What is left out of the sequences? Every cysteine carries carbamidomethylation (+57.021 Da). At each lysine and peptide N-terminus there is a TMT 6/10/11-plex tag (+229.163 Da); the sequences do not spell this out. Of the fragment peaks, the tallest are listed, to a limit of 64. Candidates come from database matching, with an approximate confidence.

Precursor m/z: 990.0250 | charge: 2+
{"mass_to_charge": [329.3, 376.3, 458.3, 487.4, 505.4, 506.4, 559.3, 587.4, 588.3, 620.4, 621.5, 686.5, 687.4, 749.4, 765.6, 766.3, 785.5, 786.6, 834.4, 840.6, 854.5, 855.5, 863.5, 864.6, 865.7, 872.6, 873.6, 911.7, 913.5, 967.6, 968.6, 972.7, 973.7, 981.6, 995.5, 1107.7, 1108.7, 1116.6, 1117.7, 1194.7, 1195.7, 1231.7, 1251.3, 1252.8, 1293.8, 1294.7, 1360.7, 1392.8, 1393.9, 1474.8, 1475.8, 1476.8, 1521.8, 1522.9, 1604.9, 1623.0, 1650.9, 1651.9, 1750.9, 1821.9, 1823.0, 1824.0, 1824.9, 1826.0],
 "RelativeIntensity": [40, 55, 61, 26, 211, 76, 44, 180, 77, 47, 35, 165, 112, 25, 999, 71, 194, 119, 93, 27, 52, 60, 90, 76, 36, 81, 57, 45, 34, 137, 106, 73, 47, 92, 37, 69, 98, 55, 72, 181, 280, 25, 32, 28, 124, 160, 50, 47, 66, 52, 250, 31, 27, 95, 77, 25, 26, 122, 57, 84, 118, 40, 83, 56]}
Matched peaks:
376.3 y1 +K
505.4 y2 +E
620.4 y3 +D
749.4 y4 +E
863.5 y5 +N
1107.7 y7 +LM
1194.7 y8 +S
1293.8 y9 +V
1392.8 y10 +V
1521.8 y11 +E
1650.9 y12 +E
329.3 b1 +V
458.3 b2 +E
587.4 b3 +E
686.5 b4 +V
785.5 b5 +V
872.6 b6 +S
1116.6 b8 +LM
1474.8 b11 +NED
487.4 y2-H2O
854.5 b6-H2O
855.5 b6-NH3
967.6 b7-H2O
559.3 a3
506.4 y2 iso1
588.3 b3 iso1
786.6 b5 iso1
873.6 b6 iso1
968.6 b7-H2O iso1
Possible sequences: {"VEEVVSLMNEDEK": "high, 99%"}
Modifications: only the fixed ones | Elemental formula: C79[13C]8H145N17[15N]2O30S | Calculated mass: 1978.0335 Da | Bonds covered: 11 of 12 | Source protein: Inhibitor of nuclear factor kappa-B kinase subunit beta (IKBKB, O14920) | Position in protein: 629-641 | Species: Homo sapiens | Neutral mass: 1978.035 Da | Residues whose order the peaks leave open: L7-M8

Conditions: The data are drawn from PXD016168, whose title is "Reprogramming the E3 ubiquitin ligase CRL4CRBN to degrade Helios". The sample analysed here came from Homo sapiens. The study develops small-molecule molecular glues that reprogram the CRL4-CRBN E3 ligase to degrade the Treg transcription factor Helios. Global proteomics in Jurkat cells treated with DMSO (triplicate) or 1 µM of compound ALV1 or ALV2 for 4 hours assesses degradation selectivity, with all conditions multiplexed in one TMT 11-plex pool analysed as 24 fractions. Protease used: trypsin. Peptides were fragmented with CID and the spectra were recorded on Orbitrap Fusion Lumos. The fragment scans are low resolution (about ±0.5 m/z).